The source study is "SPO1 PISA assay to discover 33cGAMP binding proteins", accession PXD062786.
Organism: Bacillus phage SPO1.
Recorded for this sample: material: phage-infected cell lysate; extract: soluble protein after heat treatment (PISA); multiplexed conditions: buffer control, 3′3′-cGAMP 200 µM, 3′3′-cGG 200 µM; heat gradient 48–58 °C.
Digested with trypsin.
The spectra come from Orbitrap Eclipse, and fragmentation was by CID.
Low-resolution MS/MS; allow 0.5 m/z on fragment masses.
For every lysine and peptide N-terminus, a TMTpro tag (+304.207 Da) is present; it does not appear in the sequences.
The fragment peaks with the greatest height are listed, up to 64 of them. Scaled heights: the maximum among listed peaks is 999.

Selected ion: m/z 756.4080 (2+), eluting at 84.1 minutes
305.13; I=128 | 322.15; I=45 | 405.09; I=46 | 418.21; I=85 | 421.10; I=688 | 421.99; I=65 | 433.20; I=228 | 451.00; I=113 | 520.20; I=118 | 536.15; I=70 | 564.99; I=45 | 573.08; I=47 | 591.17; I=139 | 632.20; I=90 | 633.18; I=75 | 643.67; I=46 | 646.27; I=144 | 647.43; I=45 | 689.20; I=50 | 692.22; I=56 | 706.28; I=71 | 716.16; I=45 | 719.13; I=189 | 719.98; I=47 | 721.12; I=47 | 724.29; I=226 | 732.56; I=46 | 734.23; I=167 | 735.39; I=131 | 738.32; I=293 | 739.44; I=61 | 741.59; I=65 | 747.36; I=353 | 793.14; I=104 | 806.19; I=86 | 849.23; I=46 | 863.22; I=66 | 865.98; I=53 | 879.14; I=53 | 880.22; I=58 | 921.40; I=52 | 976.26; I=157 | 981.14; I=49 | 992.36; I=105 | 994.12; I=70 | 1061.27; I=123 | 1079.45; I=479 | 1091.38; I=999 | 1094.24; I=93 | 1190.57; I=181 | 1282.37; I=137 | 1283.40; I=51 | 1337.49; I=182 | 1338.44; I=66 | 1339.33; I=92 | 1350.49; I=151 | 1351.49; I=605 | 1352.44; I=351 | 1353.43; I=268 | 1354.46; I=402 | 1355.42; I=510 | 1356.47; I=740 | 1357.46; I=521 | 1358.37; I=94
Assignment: QSAQSGIDVFR
Probability: 99%
Modifications: only the fixed ones
Elemental formula: C59[13C]7H107N17[15N]2O21
Monoisotopic mass: 1510.8064 Da
Precursor error: -3.3 ppm
Intensity explained: 44%
Bonds covered: 10 of 10
Measured neutral mass: 1510.801 Da
Fragment ions: 322.15 -> y2 +FR; 421.10 -> y3 +V; 536.15 -> y4 +D; 706.28 -> y6 +GI; 793.14 -> y7 +S; 921.40 -> y8 +Q; 992.36 -> y9 +A; 1079.45 -> y10 +S; 433.20 -> b1 +Q; 520.20 -> b2 +S; 591.17 -> b3 +A; 719.13 -> b4 +Q; 806.19 -> b5 +S; 863.22 -> b6 +G; 976.26 -> b7 +I; 1091.38 -> b8 +D; 1190.57 -> b9 +V; 1337.49 -> b10 +F; 305.13 -> y2-NH3; 632.20 -> y5-NH3; 689.20 -> y6-NH3; 573.08 -> b3-H2O; 405.09 -> a1; 747.36 -> precursor-H2O^2; 421.99 -> y3 isotope; 719.98 -> b4 isotope; 1338.44 -> b10 isotope